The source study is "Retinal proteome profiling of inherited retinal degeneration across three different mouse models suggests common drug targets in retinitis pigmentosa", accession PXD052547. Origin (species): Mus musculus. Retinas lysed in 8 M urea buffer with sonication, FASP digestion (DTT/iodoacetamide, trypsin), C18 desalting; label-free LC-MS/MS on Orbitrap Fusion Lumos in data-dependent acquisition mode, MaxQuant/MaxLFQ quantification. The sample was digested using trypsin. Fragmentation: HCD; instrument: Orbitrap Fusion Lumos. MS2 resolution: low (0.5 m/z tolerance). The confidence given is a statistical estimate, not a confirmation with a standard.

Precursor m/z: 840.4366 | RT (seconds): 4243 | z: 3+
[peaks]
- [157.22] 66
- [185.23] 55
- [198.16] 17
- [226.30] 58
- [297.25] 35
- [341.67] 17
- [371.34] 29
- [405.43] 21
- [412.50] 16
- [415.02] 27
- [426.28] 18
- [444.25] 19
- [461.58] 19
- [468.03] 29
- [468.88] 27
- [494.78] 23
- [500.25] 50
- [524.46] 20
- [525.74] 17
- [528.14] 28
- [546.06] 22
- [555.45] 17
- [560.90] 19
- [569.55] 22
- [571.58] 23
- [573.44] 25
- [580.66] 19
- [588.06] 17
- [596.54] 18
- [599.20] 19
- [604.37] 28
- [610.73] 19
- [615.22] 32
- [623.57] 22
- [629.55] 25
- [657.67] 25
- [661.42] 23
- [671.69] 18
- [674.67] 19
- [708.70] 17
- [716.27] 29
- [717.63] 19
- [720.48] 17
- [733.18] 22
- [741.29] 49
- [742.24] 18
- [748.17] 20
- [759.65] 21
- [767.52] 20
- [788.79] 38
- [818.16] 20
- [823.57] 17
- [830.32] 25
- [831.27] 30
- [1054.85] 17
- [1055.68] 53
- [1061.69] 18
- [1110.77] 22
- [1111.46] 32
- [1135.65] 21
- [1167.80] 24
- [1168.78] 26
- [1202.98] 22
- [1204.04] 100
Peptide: SPNPSLLHLC(cam)GSLAQLAC(cam)VEPVR isolated at M+1
ID confidence: 85%
Not ruled out: none
Explained intensity: 23%
Backbone bonds with an ion: 9 of 22
Protein match: E3 ubiquitin-protein ligase UBR4 (Ubr4, A2AN08)
Position in protein: 1440-1462
Stretches of unproven order: S1-P2, S5-Q15, P21-R23
Peak identities: 157.22 [a2 or y1-H2O] | 185.23 [b2] | 371.34 [y3] | 500.25 [y4] | 599.20 [y5] | 623.57 [b12-H2O^2] | 708.70 [y19^3] | 759.65 [y6] | 788.79 [b15^2] | 830.32 [y7] | 1110.77 [y20^2] | 1167.80 [y21^2]